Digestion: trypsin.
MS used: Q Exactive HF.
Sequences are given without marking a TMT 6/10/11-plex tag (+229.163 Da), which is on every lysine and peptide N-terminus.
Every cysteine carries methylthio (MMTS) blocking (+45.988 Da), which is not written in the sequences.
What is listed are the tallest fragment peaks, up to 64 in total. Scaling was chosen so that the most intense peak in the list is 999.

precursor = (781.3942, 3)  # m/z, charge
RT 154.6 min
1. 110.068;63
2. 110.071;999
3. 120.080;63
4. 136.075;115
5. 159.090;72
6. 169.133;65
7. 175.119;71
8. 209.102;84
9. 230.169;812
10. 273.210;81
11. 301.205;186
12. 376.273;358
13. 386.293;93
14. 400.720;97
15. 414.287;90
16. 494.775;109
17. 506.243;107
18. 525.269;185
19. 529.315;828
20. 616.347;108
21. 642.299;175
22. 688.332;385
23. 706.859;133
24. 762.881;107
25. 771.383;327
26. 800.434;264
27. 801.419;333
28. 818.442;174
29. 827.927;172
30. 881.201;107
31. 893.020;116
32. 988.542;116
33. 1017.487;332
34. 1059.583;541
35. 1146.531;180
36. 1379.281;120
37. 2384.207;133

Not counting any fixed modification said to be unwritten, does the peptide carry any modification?
No modifications to list.

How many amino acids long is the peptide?
Peptide length = 17 residues.

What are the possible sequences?
ALDSTTVAAHESEIYCK
Confidence: confident

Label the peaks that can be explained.
110.071 imm(H) | 136.075 imm(Y) | 209.102 internal AH | 230.169 whole tag | 273.210 a1 | 301.205 b1 | 376.273 y1 | 386.293 a2 | 414.287 b2 | 525.269 y2 | 529.315 b3 | 616.347 b4 | 642.299 y8^2+ | 688.332 y3 | 706.859 b12^2+ | 771.383 b13^2+ | 800.434 b6-H2O | 801.419 y4 | 818.442 b6 | 827.927 b14^2+ | 988.542 b8 | 1017.487 y6 | 1059.583 b9 | 1146.531 y7

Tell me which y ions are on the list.
y1, y2, y3, y4, y6, y7 and y8.

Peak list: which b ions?
b1, b2, b3, b4, b6, b8, b9, b12, b13 and b14.

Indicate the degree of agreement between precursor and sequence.
Calc. m/z 781.3973, error -3.9 ppm.

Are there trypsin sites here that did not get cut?
No.